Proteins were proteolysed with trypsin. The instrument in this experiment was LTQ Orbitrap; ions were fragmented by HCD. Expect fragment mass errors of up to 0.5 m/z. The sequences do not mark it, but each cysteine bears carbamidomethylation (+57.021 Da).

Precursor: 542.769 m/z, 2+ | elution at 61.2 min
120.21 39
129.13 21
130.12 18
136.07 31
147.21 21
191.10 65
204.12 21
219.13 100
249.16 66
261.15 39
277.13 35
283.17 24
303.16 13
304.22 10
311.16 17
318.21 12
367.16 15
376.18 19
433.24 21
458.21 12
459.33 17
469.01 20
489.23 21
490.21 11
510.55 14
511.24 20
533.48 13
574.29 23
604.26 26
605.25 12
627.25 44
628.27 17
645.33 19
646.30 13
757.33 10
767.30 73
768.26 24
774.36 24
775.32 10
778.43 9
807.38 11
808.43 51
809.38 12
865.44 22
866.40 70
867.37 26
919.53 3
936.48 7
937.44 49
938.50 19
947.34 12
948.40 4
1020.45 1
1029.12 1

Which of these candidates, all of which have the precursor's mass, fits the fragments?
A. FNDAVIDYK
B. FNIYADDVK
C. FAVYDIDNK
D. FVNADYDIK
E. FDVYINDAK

Choice C, FAVYDIDNK. For the b and y ions, the match counts are 5 for A, 4 for B, 12 for C, 4 for D and 5 for E.

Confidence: confident, 99%
Marked peaks: 147.21: y1, 261.15: y2, 376.18: y3, 489.23: y4, 604.26: y5, 767.30: y6, 866.40: y7, 937.44: y8, 219.13: b2, 318.21: b3, 129.13: y1-H2O, 919.53: y8-H2O, 191.10: a2, 136.07: Imm-Y, 605.25: y5 isotope, 768.26: y6 isotope, 867.37: y7 isotope, 938.50: y8 isotope